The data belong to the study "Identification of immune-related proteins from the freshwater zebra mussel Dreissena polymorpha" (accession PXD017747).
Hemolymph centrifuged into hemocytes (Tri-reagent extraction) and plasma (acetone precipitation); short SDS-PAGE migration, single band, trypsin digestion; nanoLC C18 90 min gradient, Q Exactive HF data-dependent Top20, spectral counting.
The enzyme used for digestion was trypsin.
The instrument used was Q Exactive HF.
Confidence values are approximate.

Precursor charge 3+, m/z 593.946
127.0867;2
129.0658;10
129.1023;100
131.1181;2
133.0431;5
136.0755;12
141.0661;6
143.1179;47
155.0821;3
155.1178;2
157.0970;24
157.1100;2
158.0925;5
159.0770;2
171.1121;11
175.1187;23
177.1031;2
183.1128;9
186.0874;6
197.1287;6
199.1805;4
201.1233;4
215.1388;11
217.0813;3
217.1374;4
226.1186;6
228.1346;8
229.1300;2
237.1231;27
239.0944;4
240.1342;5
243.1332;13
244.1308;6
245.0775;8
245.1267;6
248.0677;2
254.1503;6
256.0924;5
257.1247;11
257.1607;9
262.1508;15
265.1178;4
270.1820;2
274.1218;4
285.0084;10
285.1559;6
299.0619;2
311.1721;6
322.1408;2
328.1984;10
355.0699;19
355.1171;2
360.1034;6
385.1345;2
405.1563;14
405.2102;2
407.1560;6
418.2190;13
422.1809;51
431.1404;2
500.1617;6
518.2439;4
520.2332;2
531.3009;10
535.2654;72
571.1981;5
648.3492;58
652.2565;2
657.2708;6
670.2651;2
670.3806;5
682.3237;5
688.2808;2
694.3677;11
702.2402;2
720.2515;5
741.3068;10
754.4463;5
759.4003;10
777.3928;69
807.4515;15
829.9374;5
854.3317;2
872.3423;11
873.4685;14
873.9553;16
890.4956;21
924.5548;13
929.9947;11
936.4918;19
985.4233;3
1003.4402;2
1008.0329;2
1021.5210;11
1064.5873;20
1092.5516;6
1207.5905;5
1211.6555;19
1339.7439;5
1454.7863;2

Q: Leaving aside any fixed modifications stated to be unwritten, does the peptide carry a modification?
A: Yes, the peptide is modified: carbamidomethylation on C14.

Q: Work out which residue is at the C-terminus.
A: R (arginine).

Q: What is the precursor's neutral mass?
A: Result 1778.816 Da; calc: (m/z − 1.00728) × 3.

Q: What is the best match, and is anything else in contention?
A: GIGTDEDAMIEILC[Carbamidomethyl]SR, 99%

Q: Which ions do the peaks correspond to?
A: 133.04 Imm-C(cam), 141.07 int. GT-H2O, 143.12 a(2), 157.11 y(1)-H2O, 158.09 y(1)-NH3, 159.08 int. GT, 171.11 b(2), 175.12 y(1), 215.14 int. IE-CO, 217.08 int. TD, 228.13 b(3), 243.13 int. IE, 245.08 int. DE, 245.13 y(2)-NH3, 248.07 int. C[Carbamidomethyl]S, 262.15 y(2), 274.12 int. LC[Carbamidomethyl], 311.17 b(4)-H2O, 360.10 int. DED, 405.16 y(3)-NH3, 422.18 y(3), 431.14 int. DEDA, 518.24 y(4)-NH3, 535.27 y(4), 648.35 y(5), 670.27 b(7)-H2O, 688.28 b(7), 741.31 b(8)-H2O, 777.39 y(6), 872.34 b(9)-H2O, 985.42 b(10)-H2O, 1003.44 b(10), 1021.52 y(8), 1092.55 y(9), 1207.59 y(10)

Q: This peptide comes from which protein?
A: Annexin (DPMN_025094, A0A9D4LQG7), residues 345 to 360.

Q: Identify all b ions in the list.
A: b2, b3, b7 and b10.

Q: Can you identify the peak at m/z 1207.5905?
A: The annotation at m/z 1207.5905 is y(10), which stands for the last 10 residues (DAMIEILCSR), charge 1+.

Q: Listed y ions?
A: y1, y2, y3, y4, y5, y6, y8, y9 and y10.